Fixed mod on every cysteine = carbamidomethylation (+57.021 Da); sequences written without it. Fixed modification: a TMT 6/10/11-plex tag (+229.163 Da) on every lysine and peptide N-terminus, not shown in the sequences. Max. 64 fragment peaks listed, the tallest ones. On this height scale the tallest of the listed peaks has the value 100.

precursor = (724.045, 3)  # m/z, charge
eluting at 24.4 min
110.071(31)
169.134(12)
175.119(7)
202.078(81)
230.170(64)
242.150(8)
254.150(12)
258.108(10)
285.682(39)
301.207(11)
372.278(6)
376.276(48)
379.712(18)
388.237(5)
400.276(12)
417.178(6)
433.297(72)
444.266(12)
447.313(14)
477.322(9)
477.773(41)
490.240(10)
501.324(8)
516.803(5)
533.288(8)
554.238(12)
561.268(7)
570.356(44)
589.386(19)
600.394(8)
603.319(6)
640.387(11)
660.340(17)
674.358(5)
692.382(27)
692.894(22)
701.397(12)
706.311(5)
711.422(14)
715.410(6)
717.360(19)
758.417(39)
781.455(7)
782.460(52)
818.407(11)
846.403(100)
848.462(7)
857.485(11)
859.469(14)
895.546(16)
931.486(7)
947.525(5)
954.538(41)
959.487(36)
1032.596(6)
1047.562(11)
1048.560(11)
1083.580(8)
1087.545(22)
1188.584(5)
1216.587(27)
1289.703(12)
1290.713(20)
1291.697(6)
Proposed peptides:
* VDSEGEIQEPVGMHGK | 99%
Modified residues: only the fixed ones
Intensity explained: 60%
Backbone bonds with an ion: 13 of 15
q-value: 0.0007
Order taken from the database: V1-D2, S3-E4
Identified fragments:
376.276  y1 +K
433.297  y2 +G
570.356  y3 +H
285.682  y3²⁺
701.397  y4 +M
758.417  y5 +G
379.712  y5²⁺
857.485  y6 +V
954.538  y7 +P
477.773  y7²⁺
1083.580  y8 +E
444.266  b2 +VD
660.340  b4 +SE
717.360  b5 +G
846.403  b6 +E
959.487  b7 +I
1087.545  b8 +Q
1216.587  b9 +E
533.288  y8-H2O²⁺
818.407  a6
931.486  a7
242.150  internal-IQ
254.150  internal-PVG
258.108  internal-QE
110.071  immonium H
230.170  tag ion

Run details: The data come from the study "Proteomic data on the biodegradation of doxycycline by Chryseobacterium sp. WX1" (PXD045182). The sample was taken from Chryseobacterium sp. P567. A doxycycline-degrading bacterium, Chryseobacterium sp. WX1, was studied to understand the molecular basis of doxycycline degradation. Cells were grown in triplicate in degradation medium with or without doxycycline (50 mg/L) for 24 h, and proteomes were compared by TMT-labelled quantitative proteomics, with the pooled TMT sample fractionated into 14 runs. Experimental condition: strain: WX1; material: cells; time: 24 h; medium: doxycycline degradation medium. Digestion: trypsin. Note that the data were acquired on Orbitrap Exploris 480 with HCD fragmentation.